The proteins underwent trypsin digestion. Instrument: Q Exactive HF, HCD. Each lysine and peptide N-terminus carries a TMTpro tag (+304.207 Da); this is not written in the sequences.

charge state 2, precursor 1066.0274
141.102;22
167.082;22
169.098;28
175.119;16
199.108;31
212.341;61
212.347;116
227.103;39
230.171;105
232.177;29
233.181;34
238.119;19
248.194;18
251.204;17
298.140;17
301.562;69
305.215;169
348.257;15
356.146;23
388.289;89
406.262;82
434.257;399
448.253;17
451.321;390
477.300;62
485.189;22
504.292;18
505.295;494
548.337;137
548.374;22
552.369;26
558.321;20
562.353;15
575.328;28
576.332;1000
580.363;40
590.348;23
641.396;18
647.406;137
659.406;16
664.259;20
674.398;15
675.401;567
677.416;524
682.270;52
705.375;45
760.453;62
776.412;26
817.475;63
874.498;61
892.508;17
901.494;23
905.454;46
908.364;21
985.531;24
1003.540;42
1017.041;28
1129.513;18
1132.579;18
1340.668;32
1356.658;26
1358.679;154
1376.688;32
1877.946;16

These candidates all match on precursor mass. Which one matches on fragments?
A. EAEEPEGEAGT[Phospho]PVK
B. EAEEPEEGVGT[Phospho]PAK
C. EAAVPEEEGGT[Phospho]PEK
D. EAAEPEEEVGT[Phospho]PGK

C, peptide EAAVPEEEGGT[Phospho]PEK. The b and y ion matches total 3 for A, 3 for B, 8 for C and 5 for D.

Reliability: 0.99
Interpreted peaks: 199.108 -> int PE-CO; 227.103 -> int PE; 305.215 -> intact tag; 356.146 -> int PEE; 406.262 -> a1; 434.257 -> b1; 451.321 -> y1; 477.300 -> a2; 485.189 -> int PEEE; 505.295 -> b2; 548.337 -> a3; 558.321 -> b3-H2O; 562.353 -> y2-H2O; 576.332 -> b3; 580.363 -> y2; 647.406 -> a4; 659.406 -> y3-H2O; 675.401 -> b4; 677.416 -> y3; 760.453 -> y4-H3PO4; 817.475 -> y5-H3PO4; 874.498 -> y6-H3PO4; 901.494 -> b6; 1003.540 -> y7-H3PO4; 1017.041 -> parent-H3PO4 2+; 1132.579 -> y8-H3PO4; 1356.658 -> b11-H3PO4; 1358.679 -> y10-H3PO4